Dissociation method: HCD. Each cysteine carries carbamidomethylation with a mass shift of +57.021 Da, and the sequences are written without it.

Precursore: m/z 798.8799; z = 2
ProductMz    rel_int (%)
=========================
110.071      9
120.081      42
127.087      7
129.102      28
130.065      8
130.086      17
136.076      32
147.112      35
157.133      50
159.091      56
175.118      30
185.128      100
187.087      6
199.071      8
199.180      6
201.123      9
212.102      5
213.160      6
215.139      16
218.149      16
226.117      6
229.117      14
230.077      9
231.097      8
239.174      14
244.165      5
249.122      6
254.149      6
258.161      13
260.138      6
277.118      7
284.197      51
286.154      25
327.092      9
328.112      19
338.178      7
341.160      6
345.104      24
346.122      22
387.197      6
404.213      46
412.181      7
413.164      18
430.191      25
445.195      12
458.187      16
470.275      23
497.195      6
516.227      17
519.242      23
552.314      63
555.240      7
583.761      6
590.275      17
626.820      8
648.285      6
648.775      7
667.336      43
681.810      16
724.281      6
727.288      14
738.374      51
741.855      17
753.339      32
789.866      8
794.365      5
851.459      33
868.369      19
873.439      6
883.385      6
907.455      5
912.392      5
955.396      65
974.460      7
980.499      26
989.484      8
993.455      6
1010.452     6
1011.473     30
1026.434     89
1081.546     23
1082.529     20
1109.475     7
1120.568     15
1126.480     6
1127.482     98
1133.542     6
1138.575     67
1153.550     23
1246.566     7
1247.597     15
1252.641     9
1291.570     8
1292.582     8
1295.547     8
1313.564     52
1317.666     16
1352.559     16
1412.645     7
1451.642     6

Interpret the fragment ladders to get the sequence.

In neutral form, the 2+ precursor at m/z 798.8799 has a mass of 1595.745 Da.

Starting from water plus a proton (19.018), the y series reads from the C-terminus:
y1 147.112: +128.094 = K
y2 218.149: +71.037 = A
y ion 404.213: +186.064 = a gap (could be W, or A + D, or E + G, in either order)
y ion 519.242: +115.029 = D
y ion 590.275: +71.033 = A
y ion 753.339: +163.064 = Y
y ion 868.369: +115.030 = D
y ion 955.396: +87.027 = S
y ion 1026.434: +71.038 = A
y ion 1127.482: +101.048 = T
y ion 1313.564: +186.082 = W
From the final y ion to the whole peptide (MH+): 283.19 = a gap, left open

b-ion series, N-terminus onward, starting at 1.007 (a proton):
b2 185.128: +184.121 = a gap (could be A + L/I, in either order)
b3 284.197: +99.069 = V
b4 470.275: +186.078 = W

The steps fix <gap 184.121>VWTASDYAD<gap 186.064>AK, where a mass stands for residues that they leave open.

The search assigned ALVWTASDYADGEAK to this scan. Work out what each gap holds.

184.121 = AL (calculated 184.121)
186.064 = GE (calculated 186.064)
Total: 1595.747 Da calculated, 1595.745 Da from the precursor.

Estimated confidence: 99%
Annotated peaks:
b2	185.13
y11	1127.48
y10	1026.43
y9	955.40
imm W	159.09
y12	1313.56
b3	284.20
a2	157.13
y4	404.21
y1	147.11
imm Y	136.08
y7	753.34
y1-18	129.10
int VW	286.15
b4	470.28
y5	519.24
y8	868.37
y1-17	130.09
y6	590.28
y2	218.15
int VW-28	258.16
y2-17	201.12
p-18^2	789.87
y12-18	1295.55
y11-18	1109.48
y12-17^2	648.78
y11-18^2	555.24
int LV	213.16
y12-18^2	648.29